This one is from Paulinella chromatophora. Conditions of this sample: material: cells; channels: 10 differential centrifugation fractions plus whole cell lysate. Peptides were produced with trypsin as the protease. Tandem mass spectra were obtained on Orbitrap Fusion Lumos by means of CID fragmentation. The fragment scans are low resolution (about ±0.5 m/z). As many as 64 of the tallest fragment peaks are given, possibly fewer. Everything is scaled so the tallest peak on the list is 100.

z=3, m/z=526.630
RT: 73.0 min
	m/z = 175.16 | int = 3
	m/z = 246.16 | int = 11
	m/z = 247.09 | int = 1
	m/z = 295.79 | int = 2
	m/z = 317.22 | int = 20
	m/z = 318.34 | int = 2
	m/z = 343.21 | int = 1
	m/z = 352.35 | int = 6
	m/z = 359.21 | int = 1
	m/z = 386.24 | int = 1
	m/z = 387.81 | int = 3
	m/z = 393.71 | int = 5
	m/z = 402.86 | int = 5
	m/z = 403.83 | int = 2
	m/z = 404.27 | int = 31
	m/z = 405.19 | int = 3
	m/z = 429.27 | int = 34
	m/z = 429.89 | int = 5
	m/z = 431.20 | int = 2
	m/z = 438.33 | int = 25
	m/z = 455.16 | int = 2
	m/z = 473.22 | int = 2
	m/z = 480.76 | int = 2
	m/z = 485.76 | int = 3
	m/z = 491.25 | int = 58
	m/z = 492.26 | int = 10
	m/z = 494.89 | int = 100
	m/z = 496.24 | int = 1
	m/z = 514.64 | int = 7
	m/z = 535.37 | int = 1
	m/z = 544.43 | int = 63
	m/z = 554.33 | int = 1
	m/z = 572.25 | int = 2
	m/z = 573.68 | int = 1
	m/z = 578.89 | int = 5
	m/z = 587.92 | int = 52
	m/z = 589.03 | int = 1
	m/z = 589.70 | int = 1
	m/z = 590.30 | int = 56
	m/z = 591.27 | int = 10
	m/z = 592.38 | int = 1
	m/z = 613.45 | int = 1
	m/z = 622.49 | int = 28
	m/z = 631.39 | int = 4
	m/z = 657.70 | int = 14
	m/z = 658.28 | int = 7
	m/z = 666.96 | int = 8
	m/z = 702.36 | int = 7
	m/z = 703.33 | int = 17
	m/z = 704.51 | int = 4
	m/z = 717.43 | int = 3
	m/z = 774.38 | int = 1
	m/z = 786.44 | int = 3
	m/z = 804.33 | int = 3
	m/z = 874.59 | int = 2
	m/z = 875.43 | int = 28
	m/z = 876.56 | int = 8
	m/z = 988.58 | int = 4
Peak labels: 175.16 y1, 246.16 y2, 295.79 y6^2+, 317.22 y3, 352.35 y7^2+, 387.81 y8^2+, 404.27 y4, 405.19 y4 M+1, 429.27 b7-H2O^2+, 438.33 b7^2+, 485.76 b8-H2O^2+, 491.25 y5, 492.26 y5 M+1, 494.89 b8^2+, 544.43 b9^2+, 578.89 b10-H2O^2+, 587.92 b10^2+, 590.30 y6, 591.27 y6 M+1, 622.49 b11-H2O^2+, 631.39 b11^2+, 666.96 b12^2+, 702.36 b13^2+, 703.33 y7, 704.51 y7 M+1, 717.43 b5, 786.44 b6-H2O, 804.33 b6, 875.43 b7, 876.56 b7 M+1, 988.58 b8
Likeliest peptide: [TMT6plex]-ITSN[Deamidated]ASAIVSSAAR
Match confidence: strong
PTMs: a TMT 6/10/11-plex tag on the N-terminus and deamidation on N4
Molecular formula: C63[13C]4H117N18[15N]O24
Monoisotopic mass: 1576.8623 Da
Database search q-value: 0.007
Protein match: Phycocyanin beta subunit (cpcB, B1X534)
Residues the ladder does not order: I1-A5